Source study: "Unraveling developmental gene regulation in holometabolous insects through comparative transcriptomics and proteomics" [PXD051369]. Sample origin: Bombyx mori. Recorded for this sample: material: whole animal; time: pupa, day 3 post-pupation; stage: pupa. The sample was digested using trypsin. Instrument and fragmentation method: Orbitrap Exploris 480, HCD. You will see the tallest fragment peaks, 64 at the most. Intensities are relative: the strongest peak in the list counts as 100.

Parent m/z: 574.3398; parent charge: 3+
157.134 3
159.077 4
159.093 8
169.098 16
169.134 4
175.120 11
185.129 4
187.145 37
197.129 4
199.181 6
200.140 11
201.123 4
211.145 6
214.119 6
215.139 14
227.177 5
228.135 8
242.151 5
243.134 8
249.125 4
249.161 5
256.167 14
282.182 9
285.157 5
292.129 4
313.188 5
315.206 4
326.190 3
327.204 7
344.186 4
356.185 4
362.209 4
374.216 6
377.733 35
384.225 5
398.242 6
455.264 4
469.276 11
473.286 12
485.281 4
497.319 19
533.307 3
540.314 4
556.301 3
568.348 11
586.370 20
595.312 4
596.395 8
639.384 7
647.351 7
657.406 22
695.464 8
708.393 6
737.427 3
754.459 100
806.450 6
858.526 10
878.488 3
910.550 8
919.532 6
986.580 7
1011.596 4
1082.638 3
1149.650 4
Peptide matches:
1) AALAAAVAATGVPALVQAR | near certain, 99%
Formula: C76H133N23O22
Precursor mass error: -1.2 ppm
Explained intensity: 61%
Backbone bonds with an ion: 14 of 18
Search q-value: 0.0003
Neutral mass: 1719.998 Da
Residues the ladder does not order: A1-L3, G11-V12, Q17-A18
Matched peaks:
157.134 AL-28 internal
159.077 TG internal
169.098 PA internal
169.134 VP-28 internal
175.120 y1
185.129 AL internal
197.129 VP internal
200.140 VQ-28 internal
214.119 AAA internal
228.135 VQ internal
242.151 AAV internal
256.167 b3
282.182 PAL internal
313.188 AAAV internal
327.204 b4
374.216 y3
377.733 y7^2
398.242 b5
469.276 b6
473.286 y4
533.307 y11-17^2
568.348 b7
586.370 y5
639.384 b8
657.406 y6
737.427 y7-17
754.459 y7
910.550 y9
1011.596 y10
1082.638 y11
Likely co-fragmented peptide: TLELLYQYVVPKPR (3+, m/z 573.67): b2 215.139, y4 497.319, y6 695.464, y7 858.526, y8 986.580, y9 1149.650